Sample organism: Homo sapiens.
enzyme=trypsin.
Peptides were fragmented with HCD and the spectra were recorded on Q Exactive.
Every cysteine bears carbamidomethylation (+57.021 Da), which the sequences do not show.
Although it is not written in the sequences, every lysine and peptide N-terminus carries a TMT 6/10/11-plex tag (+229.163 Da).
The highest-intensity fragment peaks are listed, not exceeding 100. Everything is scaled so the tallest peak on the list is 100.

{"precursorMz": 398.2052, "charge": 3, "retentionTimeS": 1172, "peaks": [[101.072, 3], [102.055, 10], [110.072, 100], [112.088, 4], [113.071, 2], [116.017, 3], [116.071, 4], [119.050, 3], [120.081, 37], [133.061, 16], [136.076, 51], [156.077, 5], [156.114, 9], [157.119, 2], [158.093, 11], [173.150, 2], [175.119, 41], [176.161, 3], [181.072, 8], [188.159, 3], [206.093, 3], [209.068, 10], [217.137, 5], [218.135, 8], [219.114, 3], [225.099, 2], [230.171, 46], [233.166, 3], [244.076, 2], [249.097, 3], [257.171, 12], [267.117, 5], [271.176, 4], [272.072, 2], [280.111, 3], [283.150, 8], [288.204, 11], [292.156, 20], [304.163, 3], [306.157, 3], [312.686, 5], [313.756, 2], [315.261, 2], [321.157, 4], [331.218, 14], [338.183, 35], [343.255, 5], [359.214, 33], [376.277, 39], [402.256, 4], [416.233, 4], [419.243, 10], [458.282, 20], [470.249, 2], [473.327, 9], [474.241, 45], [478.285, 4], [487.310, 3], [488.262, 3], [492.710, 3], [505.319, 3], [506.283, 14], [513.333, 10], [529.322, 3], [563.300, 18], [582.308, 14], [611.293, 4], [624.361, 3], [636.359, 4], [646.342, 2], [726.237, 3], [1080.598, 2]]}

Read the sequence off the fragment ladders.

The precursor is at m/z 398.2052, its charge is 3+, and its neutral mass is 1191.594 Da.

y ladder from the C-terminus, baseline water + proton = 19.018:
y1 175.119: +156.101 = R
y2 288.204: +113.085 = L/I
y3 419.243: +131.039 = M
y4 582.308: +163.065 = Y
Step from the last y ion to MH+: 610.29 = an unassigned stretch

b ladder, read from the N-terminal end, beginning with a proton (1.007):
b1 359.214: +358.207 = E with the terminal +229.16
b2 474.241: +115.027 = D
b3 611.293: +137.052 = H

The matching sequence is EDHYMLR, which has a calculated mass of 1191.591 Da. Caveat: nothing in these steps tells L from I.

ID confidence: 0.99
Annotated peaks: y(1) (175.12), y(2) (288.20), y(3) (419.24), y(4) (582.31), b(1) (359.21), b(2) (474.24), b(3) (611.29), b(3)++ (306.16), y(1)-NH3 (158.09), y(2)-NH3 (271.18), a(1) (331.22), imm. E (102.06), imm. H (110.07), imm. R-NH3 (112.09), imm. Y (136.08), intact tag (230.17)